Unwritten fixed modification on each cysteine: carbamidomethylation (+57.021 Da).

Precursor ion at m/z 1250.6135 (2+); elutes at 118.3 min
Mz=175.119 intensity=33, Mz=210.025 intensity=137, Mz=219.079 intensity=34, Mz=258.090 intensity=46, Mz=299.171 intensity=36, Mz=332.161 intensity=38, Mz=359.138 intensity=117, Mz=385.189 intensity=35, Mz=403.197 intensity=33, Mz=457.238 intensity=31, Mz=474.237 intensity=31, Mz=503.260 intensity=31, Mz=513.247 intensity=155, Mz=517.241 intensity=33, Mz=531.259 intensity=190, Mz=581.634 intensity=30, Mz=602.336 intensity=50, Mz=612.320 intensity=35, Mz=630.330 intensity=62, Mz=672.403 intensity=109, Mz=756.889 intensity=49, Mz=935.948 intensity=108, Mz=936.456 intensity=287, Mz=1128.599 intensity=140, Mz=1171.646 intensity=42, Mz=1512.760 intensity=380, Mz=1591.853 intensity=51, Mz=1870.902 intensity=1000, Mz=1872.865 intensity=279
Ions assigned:
* 175.119 = y1
* 219.079 = b2
* 258.090 = int. PC
* 299.171 = int. AAGV
* 332.161 = b3
* 359.138 = int. PCT
* 385.189 = b4-H2O
* 403.197 = b4
* 474.237 = b5
* 503.260 = a6
* 513.247 = b6-H2O
* 531.259 = b6
* 602.336 = a7
* 612.320 = b7-H2O
* 630.330 = b7
* 672.403 = y6
* 756.889 = y15++
* 935.948 = y18++
* 1128.599 = y11
* 1512.760 = y15
* 1870.902 = y18
Peptide matches:
1. SMIAAGVPCTPGTEGNVADLAEALR	good
PTMs: only the fixed ones; Theoretical neutral mass: 2499.2098 Da; Precursor mass error: +1.1 ppm; Share of listed intensity explained: 75%; Backbone bonds with an ion: 10 of 24; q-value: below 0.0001; Observed mass: 2499.212 Da

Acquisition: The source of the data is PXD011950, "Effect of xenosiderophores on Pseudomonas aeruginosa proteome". Source species: Pseudomonas aeruginosa PAO1. The digest was prepared with trypsin. The experiment used Q Exactive as its mass spectrometer.